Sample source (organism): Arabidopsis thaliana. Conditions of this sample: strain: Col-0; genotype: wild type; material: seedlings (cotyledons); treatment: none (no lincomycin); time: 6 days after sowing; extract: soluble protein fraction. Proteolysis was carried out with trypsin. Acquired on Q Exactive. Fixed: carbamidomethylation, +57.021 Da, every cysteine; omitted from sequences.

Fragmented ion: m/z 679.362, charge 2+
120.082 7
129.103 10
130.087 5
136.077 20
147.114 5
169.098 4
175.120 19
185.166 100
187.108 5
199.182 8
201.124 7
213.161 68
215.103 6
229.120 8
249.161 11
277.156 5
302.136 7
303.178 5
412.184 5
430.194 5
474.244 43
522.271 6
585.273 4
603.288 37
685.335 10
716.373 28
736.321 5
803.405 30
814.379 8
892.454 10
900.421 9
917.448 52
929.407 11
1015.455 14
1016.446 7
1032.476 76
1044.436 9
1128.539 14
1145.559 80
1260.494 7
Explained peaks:
175.120 y1
303.178 y2
474.244 y4
603.288 y5
716.373 y6
803.405 y7
917.448 y8
1032.476 y9
1145.559 y10
213.161 b2
585.273 y5-H2O
900.421 y8-NH3
1015.455 y9-NH3
1128.539 y10-NH3
185.166 a2
201.124 internal-SL
229.120 internal-ID
430.194 internal-IDNS
First choice: VIIDNSLEGNQR, 99%
Modifications: none | Molecular formula: C56H96N18O21 | Monoisotopic mass: 1356.6997 Da | Intensity explained: 78%